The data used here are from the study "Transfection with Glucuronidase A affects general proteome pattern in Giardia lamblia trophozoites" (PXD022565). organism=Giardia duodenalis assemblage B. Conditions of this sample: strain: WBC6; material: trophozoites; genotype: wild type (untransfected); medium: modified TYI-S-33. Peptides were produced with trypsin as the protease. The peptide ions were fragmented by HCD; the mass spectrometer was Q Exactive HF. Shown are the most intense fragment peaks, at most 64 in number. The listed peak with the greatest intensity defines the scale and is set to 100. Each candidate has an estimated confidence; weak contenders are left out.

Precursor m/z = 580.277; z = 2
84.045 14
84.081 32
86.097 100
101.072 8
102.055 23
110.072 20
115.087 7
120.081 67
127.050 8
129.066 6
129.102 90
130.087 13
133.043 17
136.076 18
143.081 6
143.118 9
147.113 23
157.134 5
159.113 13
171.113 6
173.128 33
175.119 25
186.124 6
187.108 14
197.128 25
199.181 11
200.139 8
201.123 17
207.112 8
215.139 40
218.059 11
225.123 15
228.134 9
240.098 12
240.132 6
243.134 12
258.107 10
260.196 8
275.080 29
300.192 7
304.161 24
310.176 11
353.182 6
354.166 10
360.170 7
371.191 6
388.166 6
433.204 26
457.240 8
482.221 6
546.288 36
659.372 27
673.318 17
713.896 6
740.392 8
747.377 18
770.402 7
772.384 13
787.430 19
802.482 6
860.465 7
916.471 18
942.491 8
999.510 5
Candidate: C(+57.02)GGLVSEFYK (0.99)
Elemental formula: C52H78N12O16S
Bond coverage: 8 of 9
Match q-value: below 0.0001
Annotated peaks:
y1 +K 147.113
y2 +Y 310.176
y3 +F 457.240
y5 +SE 673.318
y6 +V 772.384
y8 +GL 942.491
y9 +G 999.510
b2 +C(+57.02)G 218.059
b3 +G 275.080
b4 +L 388.166
y1-18 129.102
y1-17 130.087
a1 133.043
a4 360.170
internal-GGL 228.134
internal-LVS 300.192
immonium E-18 84.045
immonium K-17 84.081
immonium L/I 86.097
immonium E 102.055
immonium F 120.081
immonium Y 136.076
Looks chimeric with: ELEQLLEER/2 at m/z 579.80, with y1 175.119, b2 243.134, y2 304.161, y3 433.204, y4 546.288, y5 659.372, y6 787.430, y7 916.471